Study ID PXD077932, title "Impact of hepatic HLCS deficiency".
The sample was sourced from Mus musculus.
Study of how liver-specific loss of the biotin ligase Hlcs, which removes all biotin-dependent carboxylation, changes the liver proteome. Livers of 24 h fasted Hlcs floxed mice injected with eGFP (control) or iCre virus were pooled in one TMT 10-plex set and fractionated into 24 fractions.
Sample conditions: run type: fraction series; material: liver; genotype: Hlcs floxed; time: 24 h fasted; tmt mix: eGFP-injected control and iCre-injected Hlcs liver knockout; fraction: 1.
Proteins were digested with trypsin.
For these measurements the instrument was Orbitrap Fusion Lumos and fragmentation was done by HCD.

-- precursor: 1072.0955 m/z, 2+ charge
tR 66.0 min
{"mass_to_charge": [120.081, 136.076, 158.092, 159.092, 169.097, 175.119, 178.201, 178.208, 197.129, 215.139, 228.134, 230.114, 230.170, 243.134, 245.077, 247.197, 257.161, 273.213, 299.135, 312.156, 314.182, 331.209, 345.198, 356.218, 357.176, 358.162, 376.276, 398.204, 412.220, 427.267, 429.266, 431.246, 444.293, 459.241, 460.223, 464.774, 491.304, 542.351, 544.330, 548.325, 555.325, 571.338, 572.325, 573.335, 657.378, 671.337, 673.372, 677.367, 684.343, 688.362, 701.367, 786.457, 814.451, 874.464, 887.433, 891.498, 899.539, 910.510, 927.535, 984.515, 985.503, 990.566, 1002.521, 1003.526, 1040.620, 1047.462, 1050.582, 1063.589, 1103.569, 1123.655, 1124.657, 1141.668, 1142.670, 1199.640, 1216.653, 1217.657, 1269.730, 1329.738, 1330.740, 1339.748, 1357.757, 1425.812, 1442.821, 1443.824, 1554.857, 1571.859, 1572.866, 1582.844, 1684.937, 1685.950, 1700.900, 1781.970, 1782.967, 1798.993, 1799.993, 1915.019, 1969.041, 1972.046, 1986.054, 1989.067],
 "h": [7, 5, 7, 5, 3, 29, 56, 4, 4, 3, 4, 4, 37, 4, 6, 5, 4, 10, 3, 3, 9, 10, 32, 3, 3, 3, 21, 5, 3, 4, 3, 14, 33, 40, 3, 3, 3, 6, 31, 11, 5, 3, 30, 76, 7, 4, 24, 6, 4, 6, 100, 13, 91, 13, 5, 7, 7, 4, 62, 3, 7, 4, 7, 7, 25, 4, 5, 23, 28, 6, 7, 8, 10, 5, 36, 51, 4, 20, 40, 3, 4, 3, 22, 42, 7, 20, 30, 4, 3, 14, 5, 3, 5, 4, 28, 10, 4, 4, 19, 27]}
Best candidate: (+229.16)-DNLELILTQSVDEIGVR
Confidence: secure
PTMs: a TMT 6/10/11-plex tag on the N-terminus | Formula: C90[13C]4H160N23[15N]O32 | Monoisotopic mass: 2142.1735 Da | Precursor error: +1.4 ppm | Matched intensity: 72% | Measured neutral mass: 2142.176 Da | Residues the ladder does not order: S10-V11, G15-V16
Fragment ions: 158.092 = y1-NH3 | 175.119 = y1 | 197.129 = internal LT-H2O | 215.139 = internal LT | 228.134 = internal NL | 230.114 = internal TQ | 230.170 = tag ion | 243.134 = internal LE | 245.077 = internal DE | 257.161 = y2-NH3 | 314.182 = y3-NH3 | 331.209 = y3 | 345.198 = b1 | 356.218 = internal LEL | 357.176 = internal NLE | 358.162 = internal DEI | 427.267 = y4-NH3 | 431.246 = a2 | 444.293 = y4 | 459.241 = b2 | 544.330 = a3 | 555.325 = y5-H2O | 572.325 = b3 | 573.335 = y5 | 671.337 = y6-NH3 | 673.372 = a4 | 684.343 = b4-NH3 | 688.362 = y6 | 701.367 = b4 | 786.457 = a5 | 814.451 = b5 | 874.464 = y8 | 899.539 = a6 | 910.510 = b6-NH3 | 927.535 = b6 | 984.515 = y9-H2O | 985.503 = y9-NH3 | 1002.521 = y9 | 1003.526 = y9 iso1 | 1040.620 = b7 | 1063.589 = p-NH3²⁺ | 1103.569 = y10 | 1123.655 = b8-H2O | 1124.657 = b8-H2O iso1 | 1141.668 = b8 | 1142.670 = b8 iso1 | 1216.653 = y11 | 1217.657 = y11 iso1 | 1269.730 = b9 | 1329.738 = y12 | 1442.821 = y13 | 1571.859 = y14 | 1572.866 = y14 iso1 | 1684.937 = y15 | 1781.970 = y16-NH3 | 1782.967 = y16-NH3 iso1 | 1798.993 = y16